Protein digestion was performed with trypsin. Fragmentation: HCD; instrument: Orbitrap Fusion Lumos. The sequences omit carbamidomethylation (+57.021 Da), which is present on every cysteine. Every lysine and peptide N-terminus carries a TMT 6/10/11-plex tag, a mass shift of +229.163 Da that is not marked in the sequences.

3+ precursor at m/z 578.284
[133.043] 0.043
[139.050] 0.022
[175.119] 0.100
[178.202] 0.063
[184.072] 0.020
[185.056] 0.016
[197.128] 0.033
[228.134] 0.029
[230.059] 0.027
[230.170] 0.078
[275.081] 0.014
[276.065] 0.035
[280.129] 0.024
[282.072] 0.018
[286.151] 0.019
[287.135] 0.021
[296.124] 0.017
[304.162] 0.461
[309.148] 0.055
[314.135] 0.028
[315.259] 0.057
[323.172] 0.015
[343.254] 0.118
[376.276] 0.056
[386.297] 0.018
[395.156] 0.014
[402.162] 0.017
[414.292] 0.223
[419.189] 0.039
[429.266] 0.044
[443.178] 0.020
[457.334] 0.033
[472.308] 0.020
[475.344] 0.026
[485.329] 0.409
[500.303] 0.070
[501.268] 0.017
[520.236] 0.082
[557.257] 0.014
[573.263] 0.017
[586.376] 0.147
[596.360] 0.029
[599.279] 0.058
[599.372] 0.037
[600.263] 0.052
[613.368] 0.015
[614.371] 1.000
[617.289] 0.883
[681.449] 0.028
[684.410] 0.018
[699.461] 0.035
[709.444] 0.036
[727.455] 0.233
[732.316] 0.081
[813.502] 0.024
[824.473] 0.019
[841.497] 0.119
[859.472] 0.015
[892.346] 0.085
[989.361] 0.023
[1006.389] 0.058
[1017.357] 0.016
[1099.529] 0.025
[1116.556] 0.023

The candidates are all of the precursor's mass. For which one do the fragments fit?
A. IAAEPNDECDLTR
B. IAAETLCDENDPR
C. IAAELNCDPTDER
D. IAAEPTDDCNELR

C, that is, IAAELNCDPTDER. Matched b and y fragment ions: 5 for A, 5 for B, 16 for C and 5 for D.

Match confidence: 99%
Peak annotations: 133.043 = imm C(cam), 175.119 = y1, 228.134 = int(LN), 230.170 = whole tag, 275.081 = int(NC), 276.065 = int(CD), 286.151 = y2-H2O, 287.135 = y2-NH3, 296.124 = int(DPT-H2O), 304.162 = y2, 309.148 = y5^2, 314.135 = int(DPT), 315.259 = a1, 343.254 = b1, 386.297 = a2, 402.162 = y3-NH3, 414.292 = b2, 419.189 = y3, 443.178 = int(PTDE), 457.334 = a3, 485.329 = b3, 520.236 = y4, 586.376 = a4, 596.360 = b4-H2O, 599.279 = y5-H2O, 600.263 = y5-NH3, 614.371 = b4, 617.289 = y5, 699.461 = a5, 709.444 = b5-H2O, 727.455 = b5, 732.316 = y6, 813.502 = a6, 824.473 = b6-NH3, 841.497 = b6, 892.346 = y7, 989.361 = y8-NH3, 1006.389 = y8, 1099.529 = b8-NH3, 1116.556 = b8